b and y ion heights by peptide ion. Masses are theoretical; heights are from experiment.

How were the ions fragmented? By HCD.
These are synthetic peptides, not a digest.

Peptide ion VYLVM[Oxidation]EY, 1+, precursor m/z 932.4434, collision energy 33
182.081 3 y1
263.139 100 b2
311.124 4 y2
376.223 65 b3
458.159 43 y3
475.292 8 b4
557.228 6 y4
622.327 3 b5
670.312 2 y5
751.370 2 b6

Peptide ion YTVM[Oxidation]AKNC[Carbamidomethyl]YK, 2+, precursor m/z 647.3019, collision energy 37
147.113 44 y1
265.118 73 b2
310.176 28 y2
364.187 15 b3
392.195 11 y6 2+
465.712 55 y7 2+
470.207 45 y3
511.222 9 b4
515.246 27 y8 2+
565.770 15 y9 2+
584.250 85 y4
712.345 45 y5
783.382 100 y6
824.397 8 b7
930.417 43 y7
1029.486 20 y8
1130.533 5 y9

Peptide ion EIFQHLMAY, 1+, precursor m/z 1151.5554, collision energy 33
243.134 15 b2
253.118 1 y2
390.202 9 b3
497.243 1 y4
518.261 16 b4
634.302 28 y5
655.320 100 b5
762.360 2 y6
768.404 89 b6
899.444 35 b7
909.429 3 y7
970.482 19 b8

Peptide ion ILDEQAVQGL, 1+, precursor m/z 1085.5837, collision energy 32
132.102 7 y1
189.123 3 y2
227.175 32 b2
317.182 22 y3
342.202 68 b3
416.250 6 y4
471.245 39 b4
599.304 42 b5
615.346 3 y6
670.341 100 b6
769.409 19 b7
897.468 4 b8
954.489 6 b9